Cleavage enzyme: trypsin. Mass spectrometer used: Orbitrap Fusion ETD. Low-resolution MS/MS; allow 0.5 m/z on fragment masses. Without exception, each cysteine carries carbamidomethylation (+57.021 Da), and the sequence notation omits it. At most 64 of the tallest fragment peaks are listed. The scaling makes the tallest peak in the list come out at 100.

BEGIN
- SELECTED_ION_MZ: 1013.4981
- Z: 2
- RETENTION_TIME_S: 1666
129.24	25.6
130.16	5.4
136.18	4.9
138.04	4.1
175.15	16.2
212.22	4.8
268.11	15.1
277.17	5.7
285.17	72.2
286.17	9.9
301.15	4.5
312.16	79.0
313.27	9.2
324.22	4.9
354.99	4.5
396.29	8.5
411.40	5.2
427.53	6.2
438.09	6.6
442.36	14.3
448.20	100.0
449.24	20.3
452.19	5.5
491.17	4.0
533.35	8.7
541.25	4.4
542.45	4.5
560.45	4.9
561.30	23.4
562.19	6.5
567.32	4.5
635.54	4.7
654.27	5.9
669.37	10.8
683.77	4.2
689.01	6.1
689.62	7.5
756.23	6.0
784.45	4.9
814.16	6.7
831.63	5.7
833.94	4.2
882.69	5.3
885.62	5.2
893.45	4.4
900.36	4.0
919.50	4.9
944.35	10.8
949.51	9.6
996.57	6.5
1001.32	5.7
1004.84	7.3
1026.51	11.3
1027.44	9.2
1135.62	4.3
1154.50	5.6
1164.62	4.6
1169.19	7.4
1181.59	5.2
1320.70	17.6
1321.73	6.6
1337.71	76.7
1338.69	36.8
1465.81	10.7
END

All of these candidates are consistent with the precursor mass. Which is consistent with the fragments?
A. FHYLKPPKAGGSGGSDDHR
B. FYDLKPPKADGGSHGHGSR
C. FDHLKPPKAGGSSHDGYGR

The peptide is FHYLKPPKAGGSGGSDDHR (A).

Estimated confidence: confident
Peaks accounted for:
175.15: y1
312.16: y2
944.35: y10
1337.71: y14
1465.81: y15
285.17: b2
448.20: b3
561.30: b4
1320.70: y14-17
268.11: b2-17
533.35: a4
669.37: y14(2+) or y6-17
136.18: Imm-Y
449.24: b3+i
562.19: b4+i
1321.73: y14-17+i
1338.69: y14+i